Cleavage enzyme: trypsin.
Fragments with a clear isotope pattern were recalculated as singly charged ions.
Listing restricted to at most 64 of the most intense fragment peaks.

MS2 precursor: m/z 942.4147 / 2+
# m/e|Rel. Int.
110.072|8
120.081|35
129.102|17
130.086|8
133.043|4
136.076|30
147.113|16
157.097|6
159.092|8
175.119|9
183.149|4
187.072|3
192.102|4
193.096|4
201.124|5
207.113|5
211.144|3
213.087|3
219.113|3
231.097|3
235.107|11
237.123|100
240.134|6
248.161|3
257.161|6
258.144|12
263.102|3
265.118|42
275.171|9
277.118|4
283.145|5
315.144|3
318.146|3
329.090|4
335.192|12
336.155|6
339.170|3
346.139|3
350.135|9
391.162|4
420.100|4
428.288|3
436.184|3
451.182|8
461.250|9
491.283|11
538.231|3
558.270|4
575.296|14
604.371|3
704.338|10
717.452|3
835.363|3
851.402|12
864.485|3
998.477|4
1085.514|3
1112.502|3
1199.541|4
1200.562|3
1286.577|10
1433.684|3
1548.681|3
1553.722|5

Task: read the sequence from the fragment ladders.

Precursor m/z 942.4147, charge 2+, neutral mass 1882.815 Da.

From the C-terminus, the y series, with water plus one proton (19.018) as its origin:
y1 147.113: +128.095 = K
y2 275.171: +128.058 = Q
y3 461.250: +186.079 = W
y4 575.296: +114.046 = N
y5 704.338: +129.042 = E
y6 851.402: +147.064 = F
y7 998.477: +147.075 = F
y8 1112.502: +114.025 = N
y9 1199.541: +87.039 = S
y10 1286.577: +87.036 = S
y12 1548.681: +262.104 = a gap (could be D + F, in either order)
Step from the last y ion to MH+: 335.14 = a stretch of undetermined residues

The b ions, taken from the N-terminus, build up from a proton (1.007):
b2 265.118: +264.111 = a gap (could be T + Y, in either order)
b3 336.155: +71.037 = A
b4 451.182: +115.027 = D

Between the cleavages of b 451.182 and y 1286.577, by the precursor mass: 147.07 = F

Together the steps give <gap 264.111>ADFSSNFFENWQK, with each open stretch written as its mass.

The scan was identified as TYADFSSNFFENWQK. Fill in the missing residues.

264.111 = TY (calculated 264.111)
Its calculated mass is 1882.816 Da, and the precursor gives 1882.815.

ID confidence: confident, 99%
Peak assignments:
147.113: y1
275.171: y2
461.250: y3
575.296: y4
704.338: y5
851.402: y6
998.477: y7
1112.502: y8
1199.541: y9
1286.577: y10
1548.681: y12
265.118: b2
336.155: b3
451.182: b4
129.102: y1-H2O
130.086: y1-NH3
257.161: y2-H2O
258.144: y2-NH3
558.270: y4-NH3
318.146: b3-H2O
237.123: a2
187.072: internal-AD
207.113: internal-YA-CO
235.107: internal-YA
263.102: internal-DF
277.118: internal-FE
315.144: internal-WQ
350.135: internal-YAD
391.162: internal-FEN
436.184: internal-FSSN
538.231: internal-NFFE
120.081: immonium F
136.076: immonium Y
159.092: immonium W